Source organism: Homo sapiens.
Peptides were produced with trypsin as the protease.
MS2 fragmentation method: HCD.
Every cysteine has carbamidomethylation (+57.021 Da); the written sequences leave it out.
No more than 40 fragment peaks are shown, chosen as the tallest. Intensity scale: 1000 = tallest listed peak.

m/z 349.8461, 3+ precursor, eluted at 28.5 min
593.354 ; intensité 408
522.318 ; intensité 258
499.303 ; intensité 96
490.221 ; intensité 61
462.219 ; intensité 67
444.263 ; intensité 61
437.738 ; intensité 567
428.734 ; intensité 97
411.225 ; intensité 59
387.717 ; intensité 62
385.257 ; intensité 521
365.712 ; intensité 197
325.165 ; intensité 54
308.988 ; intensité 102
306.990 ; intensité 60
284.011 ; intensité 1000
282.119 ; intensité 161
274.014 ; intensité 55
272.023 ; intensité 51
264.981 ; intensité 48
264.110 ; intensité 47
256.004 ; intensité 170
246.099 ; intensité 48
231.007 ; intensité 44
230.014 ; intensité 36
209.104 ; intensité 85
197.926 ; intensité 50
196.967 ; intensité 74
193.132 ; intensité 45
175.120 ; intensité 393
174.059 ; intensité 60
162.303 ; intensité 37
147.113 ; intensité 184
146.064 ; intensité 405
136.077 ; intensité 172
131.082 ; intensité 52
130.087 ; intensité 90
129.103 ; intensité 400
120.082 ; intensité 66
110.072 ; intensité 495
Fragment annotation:
m/z 175.120: y1 +R
m/z 385.257: y3 +PL
m/z 193.132: y3(2+)
m/z 522.318: y4 +H
m/z 593.354: y5 +A
m/z 365.712: y6(2+) +H
m/z 437.738: y8(2+) +GS
m/z 174.059: b1 +[+42.0106]-M
m/z 428.734: y8-H2O(2+)
m/z 146.064: a1
m/z 209.104: int HA
m/z 264.110: int GSH-H2O
m/z 282.119: int GSH
m/z 110.072: Imm-H
Potential peptides: {"[+42.0106]-MGSHAHPLR": "99%"}
Monoisotopic mass: 1046.5080 Da
Precursor error: +8.1 ppm
Matched intensity: 54%
From protein: Protein PIMREG (PIMREG, Q9BSJ6)
Precursor neutral mass: 1046.516 Da
Order taken from the database: G2-S3, P7-L8